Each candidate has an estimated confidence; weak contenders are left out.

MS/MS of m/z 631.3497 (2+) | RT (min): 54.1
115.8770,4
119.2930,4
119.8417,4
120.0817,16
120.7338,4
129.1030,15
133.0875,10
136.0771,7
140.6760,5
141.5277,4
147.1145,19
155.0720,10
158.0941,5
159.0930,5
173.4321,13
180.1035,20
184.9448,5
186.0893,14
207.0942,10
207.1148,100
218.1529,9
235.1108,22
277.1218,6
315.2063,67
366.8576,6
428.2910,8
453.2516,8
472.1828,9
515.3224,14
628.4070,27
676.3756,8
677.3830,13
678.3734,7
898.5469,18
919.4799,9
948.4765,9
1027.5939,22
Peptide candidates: {"SFEGNVLSIPAK": "firm, 99%"}
Modifications: none; Theoretical neutral mass: 1260.6714 Da; Mass error: +10.6 ppm; Intensity explained: 64%; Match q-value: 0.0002; Precursor neutral mass: 1260.685 Da
Labelled peaks:
120.0817 → imm. F
129.1030 → y1-H2O
147.1145 → y1
207.1148 → a2
218.1529 → y2
235.1108 → b2
277.1218 → int(FE)
315.2063 → y3
428.2910 → y4
515.3224 → y5
628.4070 → y6
898.5469 → y9
1027.5939 → y10

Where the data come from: Protease used: trypsin. Instrument: Orbitrap Fusion, HCD.